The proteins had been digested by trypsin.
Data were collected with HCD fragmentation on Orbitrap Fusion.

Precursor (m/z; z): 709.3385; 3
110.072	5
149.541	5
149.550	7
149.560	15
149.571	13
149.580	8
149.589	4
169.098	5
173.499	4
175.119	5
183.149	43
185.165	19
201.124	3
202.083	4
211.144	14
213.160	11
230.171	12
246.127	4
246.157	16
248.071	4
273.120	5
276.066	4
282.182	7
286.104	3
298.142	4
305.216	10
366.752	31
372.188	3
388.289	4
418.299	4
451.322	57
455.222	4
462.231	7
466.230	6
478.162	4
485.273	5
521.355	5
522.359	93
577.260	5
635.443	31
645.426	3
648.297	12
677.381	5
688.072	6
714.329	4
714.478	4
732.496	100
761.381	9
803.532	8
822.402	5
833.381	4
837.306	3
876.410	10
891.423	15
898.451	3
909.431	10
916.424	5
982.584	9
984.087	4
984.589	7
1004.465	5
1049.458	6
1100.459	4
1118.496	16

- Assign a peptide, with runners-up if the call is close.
  1. (tmtpro)-C(cam)Q(deam)DLSVNQDLADTDAR, 95%

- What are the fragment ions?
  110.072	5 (n/a)
149.541	5 (n/a)
149.550	7 (n/a)
149.560	15 (n/a)
149.571	13 (n/a)
149.580	8 (n/a)
149.589	4 (n/a)
169.098	5 (n/a)
173.499	4 (n/a)
175.119	5 (y1)
183.149	43 (n/a)
185.165	19 (n/a)
201.124	3 (n/a)
202.083	4 (n/a)
211.144	14 (n/a)
213.160	11 (n/a)
230.171	12 (n/a)
246.127	4 (n/a)
246.157	16 (y2)
248.071	4 (n/a)
273.120	5 (n/a)
276.066	4 (n/a)
282.182	7 (n/a)
286.104	3 (n/a)
298.142	4 (n/a)
305.216	10 (tag ion)
366.752	31 (n/a)
372.188	3 (y7-H2O++)
388.289	4 (n/a)
418.299	4 (n/a)
451.322	57 (n/a)
455.222	4 (n/a)
462.231	7 (y4)
466.230	6 (n/a)
478.162	4 (n/a)
485.273	5 (n/a)
521.355	5 (n/a)
522.359	93 (n/a)
577.260	5 (y5)
635.443	31 (n/a)
645.426	3 (n/a)
648.297	12 (y6)
677.381	5 (n/a)
688.072	6 (n/a)
714.329	4 (n/a)
714.478	4 (n/a)
732.496	100 (n/a)
761.381	9 (y7)
803.532	8 (n/a)
822.402	5 (b4)
833.381	4 (n/a)
837.306	3 (n/a)
876.410	10 (y8)
891.423	15 (b5-H2O)
898.451	3 (n/a)
909.431	10 (b5)
916.424	5 (n/a)
982.584	9 (n/a)
984.087	4 (n/a)
984.589	7 (n/a)
1004.465	5 (y9)
1049.458	6 (n/a)
1100.459	4 (n/a)
1118.496	16 (n/a)